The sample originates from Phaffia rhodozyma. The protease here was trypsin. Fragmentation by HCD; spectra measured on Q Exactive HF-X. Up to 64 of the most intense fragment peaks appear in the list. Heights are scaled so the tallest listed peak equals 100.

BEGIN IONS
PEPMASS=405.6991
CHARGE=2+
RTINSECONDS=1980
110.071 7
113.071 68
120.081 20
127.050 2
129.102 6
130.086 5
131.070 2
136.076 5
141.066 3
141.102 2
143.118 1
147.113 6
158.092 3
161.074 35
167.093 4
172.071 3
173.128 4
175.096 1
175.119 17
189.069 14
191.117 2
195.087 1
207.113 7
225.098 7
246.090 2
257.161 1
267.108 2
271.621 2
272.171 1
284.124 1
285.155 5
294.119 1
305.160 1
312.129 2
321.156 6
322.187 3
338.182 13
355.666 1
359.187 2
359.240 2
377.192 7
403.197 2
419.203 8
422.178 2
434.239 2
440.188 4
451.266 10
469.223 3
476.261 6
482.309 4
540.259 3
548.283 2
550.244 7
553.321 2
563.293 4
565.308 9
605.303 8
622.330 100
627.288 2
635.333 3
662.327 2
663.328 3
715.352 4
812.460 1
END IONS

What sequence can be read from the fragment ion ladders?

Converting the precursor at m/z 405.6991 (2+) to neutral mass gives 809.384 Da.

Starting from water plus a proton (19.018), the y series reads from the C-terminus:
y1 175.119: +156.101 = R
y2 338.182: +163.063 = Y
y3 451.266: +113.084 = L/I
y4 565.308: +114.042 = N
y5 622.330: +57.022 = G
From: last y ion; to: whole peptide (MH+); difference: 188.06 = a gap, perhaps G + M, or S + T

We read the b series from the N-terminus, starting from a proton (1.007):
b2 189.069: +188.062 = a gap, perhaps G + M, or S + T
b3 246.090: +57.021 = G

That gives (188.062 Da)GNLYR; these steps do not settle the rest. Each L may be isoleucine.

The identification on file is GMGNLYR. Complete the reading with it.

The gap of 188.062 is GM, calculated 188.062.
Peptide mass: 809.385 Da (calculated).

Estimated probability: 99%
Identified fragments:
m/z 175.119: y_1 +R
m/z 338.182: y_2 +Y
m/z 451.266: y_3 +L
m/z 565.308: y_4 +N
m/z 622.330: y_5 +G
m/z 377.192: y_6(2+) +M
m/z 189.069: b_2 +GM
m/z 246.090: b_3 +G
m/z 158.092: y_1-NH3
m/z 321.156: y_2-NH3
m/z 434.239: y_3-NH3
m/z 548.283: y_4-NH3
m/z 605.303: y_5-NH3
m/z 161.074: a_2
m/z 172.071: internal-GN
m/z 285.155: internal-GNL
m/z 136.076: imm(Y)